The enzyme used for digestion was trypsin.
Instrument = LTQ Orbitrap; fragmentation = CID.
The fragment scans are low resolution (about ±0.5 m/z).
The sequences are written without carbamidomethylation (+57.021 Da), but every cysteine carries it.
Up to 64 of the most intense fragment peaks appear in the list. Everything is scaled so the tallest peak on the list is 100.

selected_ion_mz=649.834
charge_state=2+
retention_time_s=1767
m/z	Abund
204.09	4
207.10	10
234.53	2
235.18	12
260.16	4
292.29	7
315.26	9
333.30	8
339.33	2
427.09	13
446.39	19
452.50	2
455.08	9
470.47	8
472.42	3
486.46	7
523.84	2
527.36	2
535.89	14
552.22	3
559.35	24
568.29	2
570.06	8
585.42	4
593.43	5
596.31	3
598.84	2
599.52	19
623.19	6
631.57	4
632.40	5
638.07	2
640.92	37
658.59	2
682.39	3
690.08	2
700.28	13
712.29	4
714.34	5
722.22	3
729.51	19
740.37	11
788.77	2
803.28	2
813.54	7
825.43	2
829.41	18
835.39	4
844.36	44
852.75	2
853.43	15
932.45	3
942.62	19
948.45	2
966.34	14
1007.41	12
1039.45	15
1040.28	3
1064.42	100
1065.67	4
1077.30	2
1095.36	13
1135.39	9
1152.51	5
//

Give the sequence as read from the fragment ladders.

The neutral mass calculated from the precursor m/z 649.834 and charge 2+ is 1297.653 Da.

The y-ion series, read from the C-terminus, with a start of 19.018 (water plus a proton):
y2 204.09: +185.07 = a gap, perhaps A + N, or G + K/Q
y3 333.30: +129.21 = E
y4 446.39: +113.09 = L/I
y5 559.35: +112.96 = L/I
y7 729.51: +170.16 = a gap, perhaps A + V, or G + L/I
y8 844.36: +114.85 = D
y9 1007.41: +163.05 = Y
y10 1064.42: +57.01 = G
y11 1135.39: +70.97 = A
From the last y ion to the intact peptide (MH+): 163.27 = Y

With a proton (1.007) as the starting point, the b ladder from the N-terminus reads:
b2 235.18: +234.17 = a gap, perhaps A + Y, or F + S, or H + P, or M(+15.99) + S
b4 455.08: +219.90 = a gap, perhaps G + Y
b5 570.06: +114.98 = D
b7 740.37: +170.31 = a gap, perhaps A + V, or G + L/I
b8 853.43: +113.06 = L/I
b9 966.34: +112.91 = L/I
b10 1095.36: +129.02 = E
b11 1152.51: +57.15 = G
(MH+ - H2O) less the final b ion: 128.14 = K/Q

The steps fix YAGYD{170.31}LLEG(K/Q), where a mass stands for residues that they leave open. Mass does not tell L from I, so L stands for either.

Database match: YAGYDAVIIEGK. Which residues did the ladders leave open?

170.31: AV, 170.106 by calculation
The whole peptide comes to 1297.655 Da, against 1297.653 measured.

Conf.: high
Peak assignments: y2+ 204.09, a2+ 207.10, b2+ 235.18, y3+ 333.30, a4+ 427.09, y4+ 446.39, b4+ 455.08, b5-H2O+ 552.22, y5+ 559.35, b5+ 570.06, b6-H2O+ 623.19, precursor-H2O++ 640.92, b7-H2O+ 722.22, y7+ 729.51, b7+ 740.37, b8-H2O+ 835.39, y8+ 844.36, b8+ 853.43, b9-H2O+ 948.45, b9+ 966.34, y9+ 1007.41, y10+ 1064.42, b10+ 1095.36, y11+ 1135.39, b11+ 1152.51